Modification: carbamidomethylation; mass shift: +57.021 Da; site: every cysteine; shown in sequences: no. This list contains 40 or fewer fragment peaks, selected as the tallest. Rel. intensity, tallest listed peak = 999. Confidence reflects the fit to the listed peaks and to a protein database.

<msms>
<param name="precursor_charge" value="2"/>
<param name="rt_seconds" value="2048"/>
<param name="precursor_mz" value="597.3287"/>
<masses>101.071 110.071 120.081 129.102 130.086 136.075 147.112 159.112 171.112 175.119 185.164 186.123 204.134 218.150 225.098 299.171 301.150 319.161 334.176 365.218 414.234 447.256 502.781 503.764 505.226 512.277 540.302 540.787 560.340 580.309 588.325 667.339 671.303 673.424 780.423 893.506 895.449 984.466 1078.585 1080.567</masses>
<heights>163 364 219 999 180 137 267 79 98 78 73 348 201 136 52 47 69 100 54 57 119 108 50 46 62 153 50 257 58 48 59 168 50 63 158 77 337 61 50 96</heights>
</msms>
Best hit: IGKDLSNTFAK
Estimated confidence: confident, 99%
Mods: none
Formula: C53H88N14O17
Monoisotopic mass: 1192.6452 Da
Mass error: -2.0 ppm
From protein: Syntaxin-5 (STX5, Q13190)
Species: Homo sapiens
Order not fixed by the main ion series: N7-T8
Peaks accounted for: 120.081 = immonium F; 129.102 = y1-H2O; 130.086 = y1-NH3; 147.112 = y1; 171.112 = b2; 186.123 = int. GK; 218.150 = y2; 301.150 = int. GKD; 334.176 = y6(2+); 365.218 = y3; 414.234 = b4; 503.764 = y9-NH3(2+); 512.277 = y9(2+); 540.787 = y10(2+); 580.309 = y5; 588.325 = parent-H2O(2+); 667.339 = y6; 780.423 = y7; 895.449 = y8; 1080.567 = y10

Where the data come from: Organism of origin: Homo sapiens. Conditions of this sample: method: strong cation exchange fractionation; extract: strong cation exchange peptide fraction; fraction: SCX fraction X. Digested with trypsin. Fragmentation type: HCD.